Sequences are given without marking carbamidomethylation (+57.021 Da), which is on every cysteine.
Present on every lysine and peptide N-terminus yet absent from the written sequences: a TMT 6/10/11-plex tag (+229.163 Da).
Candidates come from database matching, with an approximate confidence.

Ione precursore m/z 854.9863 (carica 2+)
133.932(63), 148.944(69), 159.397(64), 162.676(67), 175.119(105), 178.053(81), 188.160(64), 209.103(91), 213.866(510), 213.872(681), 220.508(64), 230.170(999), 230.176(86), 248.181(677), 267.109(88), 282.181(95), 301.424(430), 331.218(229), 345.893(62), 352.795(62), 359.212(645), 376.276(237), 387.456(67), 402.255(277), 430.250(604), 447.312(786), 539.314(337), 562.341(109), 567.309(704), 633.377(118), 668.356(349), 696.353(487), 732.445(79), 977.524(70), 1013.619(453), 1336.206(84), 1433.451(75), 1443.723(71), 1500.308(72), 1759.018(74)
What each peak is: 209.103: int(AH), 230.170: whole tag, 267.109: int(HE), 282.181: int(PLA), 331.218: a1, 359.212: b1, 376.276: y1, 402.255: a2, 430.250: b2, 447.312: y2, 539.314: a3, 562.341: y3, 567.309: b3, 633.377: y4, 668.356: a4, 696.353: b4, 732.445: y5, 977.524: b7, 1013.619: y8
Proposed peptide: EAHEPLAVADAK (99%)
Mods: only the fixed ones | Formula: C70[13C]8H127N17[15N]2O23 | Mass error: +1.1 ppm | Share of listed intensity explained: 66% | Bonds covered: 9 of 11 | From protein: Nucleolar protein 58 (Nop58, Q6DFW4) | Observed mass: 1707.958 Da | Stretches of unproven order: P5-A7

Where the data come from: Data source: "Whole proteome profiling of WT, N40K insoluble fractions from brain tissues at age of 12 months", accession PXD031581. The sample is from Mus musculus. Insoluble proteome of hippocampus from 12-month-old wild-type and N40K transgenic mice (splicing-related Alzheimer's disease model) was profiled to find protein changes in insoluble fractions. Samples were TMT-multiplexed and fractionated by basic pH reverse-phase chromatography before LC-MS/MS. The digestion used trypsin. The instrument in this experiment was Q Exactive HF; ions were fragmented by HCD.